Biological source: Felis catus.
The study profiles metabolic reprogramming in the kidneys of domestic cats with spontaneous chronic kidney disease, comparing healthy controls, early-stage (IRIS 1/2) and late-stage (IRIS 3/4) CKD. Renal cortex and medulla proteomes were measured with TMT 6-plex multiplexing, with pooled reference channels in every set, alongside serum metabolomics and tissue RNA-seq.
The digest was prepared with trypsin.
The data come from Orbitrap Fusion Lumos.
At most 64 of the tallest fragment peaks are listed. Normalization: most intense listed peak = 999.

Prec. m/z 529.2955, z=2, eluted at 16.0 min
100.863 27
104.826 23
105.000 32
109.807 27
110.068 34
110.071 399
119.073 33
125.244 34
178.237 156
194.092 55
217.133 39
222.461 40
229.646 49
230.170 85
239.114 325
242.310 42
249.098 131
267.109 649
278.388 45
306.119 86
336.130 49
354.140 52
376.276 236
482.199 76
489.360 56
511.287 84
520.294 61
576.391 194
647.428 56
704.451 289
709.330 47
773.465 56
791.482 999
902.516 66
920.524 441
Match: HESGASIK[TMT6plex]
Match confidence: 0.99
Alternative assignments: none found
Chemical formula: C42[13C]4H77N12[15N]O15 | Monoisotopic mass: 1056.5767 Da | Precursor error: -0.2 ppm | Explained intensity: 83% | Bonds covered: 7 of 7 | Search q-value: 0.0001 | Precursor neutral mass: 1056.576 Da | Stretches of unproven order: none
Interpreted peaks:
110.071 immonium H
230.170 intact tag
239.114 a2
249.098 b2-H2O
267.109 b2
336.130 b3-H2O
354.140 b3
376.276 y1
482.199 b5
489.360 y2
520.294 prec-H2O 2+
576.391 y3
647.428 y4
704.451 y5
773.465 y6-H2O
791.482 y6
902.516 y7-H2O
920.524 y7